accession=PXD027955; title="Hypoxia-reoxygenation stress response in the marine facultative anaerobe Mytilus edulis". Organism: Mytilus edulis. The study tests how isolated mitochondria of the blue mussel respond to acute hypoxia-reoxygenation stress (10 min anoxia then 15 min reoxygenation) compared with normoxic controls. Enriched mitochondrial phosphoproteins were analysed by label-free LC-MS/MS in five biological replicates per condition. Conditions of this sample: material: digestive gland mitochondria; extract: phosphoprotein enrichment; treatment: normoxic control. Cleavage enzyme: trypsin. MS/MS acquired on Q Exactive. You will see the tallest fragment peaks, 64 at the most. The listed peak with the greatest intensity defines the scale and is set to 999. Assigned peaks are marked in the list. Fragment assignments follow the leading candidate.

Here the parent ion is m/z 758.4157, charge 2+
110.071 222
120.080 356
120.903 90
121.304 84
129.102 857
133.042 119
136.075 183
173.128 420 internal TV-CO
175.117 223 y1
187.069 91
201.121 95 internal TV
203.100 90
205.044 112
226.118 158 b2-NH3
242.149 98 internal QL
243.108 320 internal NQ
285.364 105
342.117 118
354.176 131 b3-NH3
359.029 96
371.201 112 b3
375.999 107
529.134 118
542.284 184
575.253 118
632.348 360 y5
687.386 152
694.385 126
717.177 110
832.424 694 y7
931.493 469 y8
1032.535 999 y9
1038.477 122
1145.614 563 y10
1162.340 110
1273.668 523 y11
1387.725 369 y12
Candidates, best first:
1) KNQLTVAEATVWR (very strong)
Mods: none
Elemental formula: C67H110N20O20
Intensity explained: 60%
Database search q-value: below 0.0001
Organism: Mytilus edulis
Observed mass: 1514.817 Da